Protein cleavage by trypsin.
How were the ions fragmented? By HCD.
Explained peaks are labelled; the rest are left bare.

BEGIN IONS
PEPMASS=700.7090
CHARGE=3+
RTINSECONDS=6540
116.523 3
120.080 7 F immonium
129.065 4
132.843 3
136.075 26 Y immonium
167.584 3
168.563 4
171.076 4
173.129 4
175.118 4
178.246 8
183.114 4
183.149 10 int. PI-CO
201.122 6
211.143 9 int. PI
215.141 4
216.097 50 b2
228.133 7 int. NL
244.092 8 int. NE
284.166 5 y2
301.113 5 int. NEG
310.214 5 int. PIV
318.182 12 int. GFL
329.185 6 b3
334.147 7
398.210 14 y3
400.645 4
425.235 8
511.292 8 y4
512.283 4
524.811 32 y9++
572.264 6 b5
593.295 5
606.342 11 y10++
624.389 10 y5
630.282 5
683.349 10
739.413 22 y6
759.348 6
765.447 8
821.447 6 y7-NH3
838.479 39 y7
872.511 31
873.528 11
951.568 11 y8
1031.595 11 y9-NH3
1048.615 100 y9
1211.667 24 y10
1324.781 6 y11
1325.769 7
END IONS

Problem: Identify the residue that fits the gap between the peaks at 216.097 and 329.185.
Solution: A residue mass of 113.084, that of leucine or isoleucine (L/I), matches the observed gap of 113.088.

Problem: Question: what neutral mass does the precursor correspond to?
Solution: Taking the proton mass 1.00728 off the m/z and then multiplying by 3 gives 2099.105 Da.

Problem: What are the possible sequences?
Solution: TNLNEGFLYPIVDLLNHK (0.99)

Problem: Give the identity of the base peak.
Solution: You are looking at y9 at m/z 1048.615, which corresponds to the last 9 residues (PIVDLLNHK), charge 1+.